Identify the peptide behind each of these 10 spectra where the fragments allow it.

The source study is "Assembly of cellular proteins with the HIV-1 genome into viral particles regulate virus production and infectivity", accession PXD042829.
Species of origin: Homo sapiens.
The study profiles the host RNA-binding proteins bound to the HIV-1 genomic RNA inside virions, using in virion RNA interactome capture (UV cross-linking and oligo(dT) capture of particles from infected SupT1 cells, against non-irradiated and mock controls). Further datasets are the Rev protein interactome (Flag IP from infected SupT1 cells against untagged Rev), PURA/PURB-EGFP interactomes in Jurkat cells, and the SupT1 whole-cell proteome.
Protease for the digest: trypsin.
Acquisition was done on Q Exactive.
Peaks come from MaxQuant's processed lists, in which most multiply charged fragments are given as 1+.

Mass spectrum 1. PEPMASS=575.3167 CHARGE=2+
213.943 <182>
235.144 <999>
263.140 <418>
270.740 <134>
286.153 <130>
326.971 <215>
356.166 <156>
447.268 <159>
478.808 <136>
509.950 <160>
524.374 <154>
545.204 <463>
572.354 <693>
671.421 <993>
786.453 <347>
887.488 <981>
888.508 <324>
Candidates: {"YVTDVGVLQR": "probable"}
Assigned peaks:
235.14 → a2
263.14 → b2
286.15 → y2-NH3
572.35 → y5
671.42 → y6
786.45 → y7

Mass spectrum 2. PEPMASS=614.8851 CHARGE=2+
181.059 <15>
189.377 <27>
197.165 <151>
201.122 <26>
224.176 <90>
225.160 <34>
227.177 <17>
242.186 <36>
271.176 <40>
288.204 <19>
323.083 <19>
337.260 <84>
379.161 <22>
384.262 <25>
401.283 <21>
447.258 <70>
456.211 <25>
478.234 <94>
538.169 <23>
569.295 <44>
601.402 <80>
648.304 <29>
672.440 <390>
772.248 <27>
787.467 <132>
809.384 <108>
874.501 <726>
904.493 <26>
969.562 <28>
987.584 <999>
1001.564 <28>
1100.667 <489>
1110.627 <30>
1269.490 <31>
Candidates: {"KLLTKQAGEIK": "probable"}
Assigned peaks:
224.18 → b2-H2O
225.16 → b2-NH3
227.18 → internal LL
242.19 → b2
337.26 → b3-H2O
874.50 → y8
987.58 → y9
1100.67 → y10

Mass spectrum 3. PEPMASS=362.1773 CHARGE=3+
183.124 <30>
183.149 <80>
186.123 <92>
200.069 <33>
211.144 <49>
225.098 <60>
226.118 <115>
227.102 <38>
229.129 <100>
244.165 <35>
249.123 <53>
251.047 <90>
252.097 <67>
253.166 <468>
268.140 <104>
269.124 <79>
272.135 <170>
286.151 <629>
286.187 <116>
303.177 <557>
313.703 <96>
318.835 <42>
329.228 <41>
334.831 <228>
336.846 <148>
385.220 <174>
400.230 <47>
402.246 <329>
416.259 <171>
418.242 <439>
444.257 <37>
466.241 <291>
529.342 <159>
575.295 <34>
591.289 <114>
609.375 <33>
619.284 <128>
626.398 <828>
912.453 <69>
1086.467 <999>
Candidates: {"ERYSM[Oxidation]QVR": "favoured"}
Assigned peaks:
268.14 → b2-H2O
269.12 → b2-NH3
286.15 → b2
385.22 → y3-NH3
402.25 → y3
619.28 → y5-NH3

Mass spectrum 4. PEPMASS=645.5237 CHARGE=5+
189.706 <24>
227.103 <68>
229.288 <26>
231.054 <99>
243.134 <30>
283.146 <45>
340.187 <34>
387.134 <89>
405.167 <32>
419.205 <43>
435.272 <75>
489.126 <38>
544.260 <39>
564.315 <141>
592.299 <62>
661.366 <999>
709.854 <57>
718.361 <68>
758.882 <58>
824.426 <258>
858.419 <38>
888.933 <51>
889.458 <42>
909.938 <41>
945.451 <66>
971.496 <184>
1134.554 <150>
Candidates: {"EGIHAQQKEPM[Oxidation]IGVNQELAYFYPELFR": "probable"}
Assigned peaks:
227.10 → internal EP
243.13 → internal EL
340.19 → internal PEL
419.21 → b4-H2O
435.27 → y3
564.32 → y4
661.37 → y5
709.85 → b13-NH3++
718.36 → b13++
758.88 → b14-H2O++
824.43 → y6
888.93 → b16++
971.50 → y7
1134.55 → y8

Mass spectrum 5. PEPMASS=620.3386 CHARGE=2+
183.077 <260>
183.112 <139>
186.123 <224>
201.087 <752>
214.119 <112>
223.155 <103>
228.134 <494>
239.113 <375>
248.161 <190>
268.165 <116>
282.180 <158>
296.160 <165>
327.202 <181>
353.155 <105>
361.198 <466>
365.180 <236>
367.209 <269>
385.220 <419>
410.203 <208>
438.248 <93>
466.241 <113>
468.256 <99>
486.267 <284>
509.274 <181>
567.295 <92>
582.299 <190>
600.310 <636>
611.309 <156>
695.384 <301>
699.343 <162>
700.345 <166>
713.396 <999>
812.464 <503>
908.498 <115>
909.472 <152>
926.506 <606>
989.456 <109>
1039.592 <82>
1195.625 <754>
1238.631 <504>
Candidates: {"EALNVINTHTK": "secure"}
Assigned peaks:
183.08 → b2-H2O
186.12 → internal NV-CO
201.09 → b2
214.12 → internal NV
228.13 → internal LN
239.11 → internal TH
248.16 → y2
296.16 → b3-H2O
327.20 → internal LNV
353.16 → internal NTH
367.21 → y3-H2O
385.22 → y3
410.20 → b4-H2O
466.24 → internal INTH
468.26 → y4-H2O
486.27 → y4
509.27 → b5-H2O
582.30 → y5-H2O
600.31 → y5
695.38 → y6-H2O
713.40 → y6
812.46 → y7
908.50 → y8-H2O
909.47 → y8-NH3
926.51 → y8
1039.59 → y9

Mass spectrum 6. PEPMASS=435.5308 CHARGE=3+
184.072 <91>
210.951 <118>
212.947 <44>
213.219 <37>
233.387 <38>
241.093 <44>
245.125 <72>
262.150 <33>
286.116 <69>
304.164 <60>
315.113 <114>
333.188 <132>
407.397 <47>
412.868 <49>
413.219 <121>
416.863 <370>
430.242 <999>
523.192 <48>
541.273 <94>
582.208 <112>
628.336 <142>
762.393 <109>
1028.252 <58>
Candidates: {"GGGGGPC[Carbamidomethyl]GFQPASR": "probable"}
Assigned peaks:
245.13 → y2-NH3
262.15 → y2
286.12 → b5
315.11 → internal GPC[Carbamidomethyl]
333.19 → y3
413.22 → y4-NH3
430.24 → y4
541.27 → y5-NH3
582.21 → b8-H2O
762.39 → y7

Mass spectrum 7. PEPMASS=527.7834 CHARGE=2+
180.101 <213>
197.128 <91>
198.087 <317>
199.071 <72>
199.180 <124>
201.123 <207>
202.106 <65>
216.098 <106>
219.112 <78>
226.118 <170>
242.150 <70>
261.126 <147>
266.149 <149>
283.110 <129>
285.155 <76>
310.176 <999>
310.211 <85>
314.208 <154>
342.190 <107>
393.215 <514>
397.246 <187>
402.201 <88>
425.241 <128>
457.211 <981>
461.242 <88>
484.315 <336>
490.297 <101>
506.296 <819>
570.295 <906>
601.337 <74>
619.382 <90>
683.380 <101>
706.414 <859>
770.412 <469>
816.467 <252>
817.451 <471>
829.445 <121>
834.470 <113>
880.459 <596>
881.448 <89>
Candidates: {"GVQSLLM[Oxidation]YK": "secure"}
Assigned peaks:
198.09 → internal QS-H2O
201.12 → internal SL
216.10 → internal QS
261.13 → internal LM[Oxidation]
285.16 → b3
310.18 → y2
314.21 → internal SLL
342.19 → y5++
393.22 → y3-CH4SO
457.21 → y3
461.24 → internal SLLM[Oxidation]
506.30 → y4-CH4SO
570.30 → y4
619.38 → y5-CH4SO
683.38 → y5
706.41 → y6-CH4SO
770.41 → y6
834.47 → y7-CH4SO
880.46 → y7-H2O
881.45 → y7-NH3

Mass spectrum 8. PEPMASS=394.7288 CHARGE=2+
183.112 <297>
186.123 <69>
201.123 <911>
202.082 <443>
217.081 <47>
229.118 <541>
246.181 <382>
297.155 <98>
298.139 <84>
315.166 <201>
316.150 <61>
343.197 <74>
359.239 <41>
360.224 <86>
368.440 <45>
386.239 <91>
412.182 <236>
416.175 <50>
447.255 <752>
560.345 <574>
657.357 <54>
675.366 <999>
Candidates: {"IDISNVK": "uncertain", "LDISNVK": "uncertain"}
Assigned peaks for the leading candidate:
201.12 → a2
202.08 → internal SN
229.12 → b2
246.18 → y2
297.16 → internal ISN-H2O
298.14 → internal DIS-H2O
315.17 → internal ISN
316.15 → internal DIS
343.20 → y3-NH3
360.22 → y3
447.26 → y4
560.35 → y5
657.36 → y6-H2O
675.37 → y6

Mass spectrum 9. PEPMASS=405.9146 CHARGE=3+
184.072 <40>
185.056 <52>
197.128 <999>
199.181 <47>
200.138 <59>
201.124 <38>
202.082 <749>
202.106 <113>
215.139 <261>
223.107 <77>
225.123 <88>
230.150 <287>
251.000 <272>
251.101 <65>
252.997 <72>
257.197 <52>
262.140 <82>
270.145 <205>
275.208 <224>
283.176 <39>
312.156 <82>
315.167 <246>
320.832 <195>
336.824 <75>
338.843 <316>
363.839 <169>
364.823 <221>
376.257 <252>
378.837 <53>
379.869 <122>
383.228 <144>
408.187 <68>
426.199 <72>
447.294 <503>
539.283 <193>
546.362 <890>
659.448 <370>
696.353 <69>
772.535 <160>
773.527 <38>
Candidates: {"EISNLLVATKK": "secure"}
Assigned peaks:
215.14 → a2
225.12 → b2-H2O
257.20 → y2-H2O
275.21 → y2
312.16 → b3-H2O
315.17 → internal ISN
376.26 → y3
426.20 → b4-H2O
447.29 → y4
539.28 → b5-H2O
546.36 → y5
659.45 → y6
772.54 → y7

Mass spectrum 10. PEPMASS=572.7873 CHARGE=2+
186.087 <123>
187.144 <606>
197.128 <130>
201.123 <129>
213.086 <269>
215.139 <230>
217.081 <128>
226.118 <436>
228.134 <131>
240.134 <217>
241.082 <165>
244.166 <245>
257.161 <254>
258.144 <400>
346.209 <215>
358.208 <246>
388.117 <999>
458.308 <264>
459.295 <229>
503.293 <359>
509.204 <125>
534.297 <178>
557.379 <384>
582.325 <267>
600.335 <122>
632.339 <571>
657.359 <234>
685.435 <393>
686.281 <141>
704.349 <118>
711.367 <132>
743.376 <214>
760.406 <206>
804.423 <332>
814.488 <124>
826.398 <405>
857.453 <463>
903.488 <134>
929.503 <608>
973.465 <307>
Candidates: {"[Gln->pyro-Glu]-QEM[Oxidation]ANILAQK": "probable"}
Assigned peaks:
213.09 → a2
241.08 → b2
257.16 → y2-H2O
258.14 → y2-NH3
346.21 → y3
388.12 → b3
459.30 → y4
509.20 → b5-CH4SO
686.28 → b6